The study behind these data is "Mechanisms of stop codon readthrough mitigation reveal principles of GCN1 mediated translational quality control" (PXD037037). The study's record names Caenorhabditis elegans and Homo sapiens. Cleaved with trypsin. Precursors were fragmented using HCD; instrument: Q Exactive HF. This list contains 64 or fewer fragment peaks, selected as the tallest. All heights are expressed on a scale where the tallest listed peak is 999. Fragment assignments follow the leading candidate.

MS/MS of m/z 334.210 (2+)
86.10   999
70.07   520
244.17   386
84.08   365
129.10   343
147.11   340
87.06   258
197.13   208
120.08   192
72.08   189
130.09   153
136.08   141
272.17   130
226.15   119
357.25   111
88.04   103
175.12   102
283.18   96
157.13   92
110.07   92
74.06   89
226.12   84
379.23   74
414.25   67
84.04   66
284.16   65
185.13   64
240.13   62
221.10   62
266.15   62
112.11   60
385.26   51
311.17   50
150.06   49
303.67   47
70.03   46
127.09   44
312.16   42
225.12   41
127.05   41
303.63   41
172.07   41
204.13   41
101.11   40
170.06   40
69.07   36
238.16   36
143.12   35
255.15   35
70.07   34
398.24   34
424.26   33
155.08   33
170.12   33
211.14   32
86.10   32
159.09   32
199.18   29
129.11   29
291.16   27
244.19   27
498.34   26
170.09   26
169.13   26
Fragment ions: 70.07: imm(P), 84.08: imm(K-NH3), 86.10: imm(L/I), 101.11: imm(K), 129.10: y1-H2O+, 130.09: y1-NH3+, 147.11: y1+, 226.15: y2-H2O+, 240.13: b3+, 244.17: y2+, 283.18: a4+, 311.17: b4+, 357.25: y3+, 424.26: b5+
Possible sequences:
1. APAAIPK (85%)
Modifications: none
Molecular formula: C31H54N8O8
Matched intensity: 52%
Backbone bonds with an ion: 4 of 6
Protein match: High mobility group protein hmg-12 (hmg-12, G5EDQ2)
Organism: Caenorhabditis elegans
Order not fixed by the main ion series: A1-A3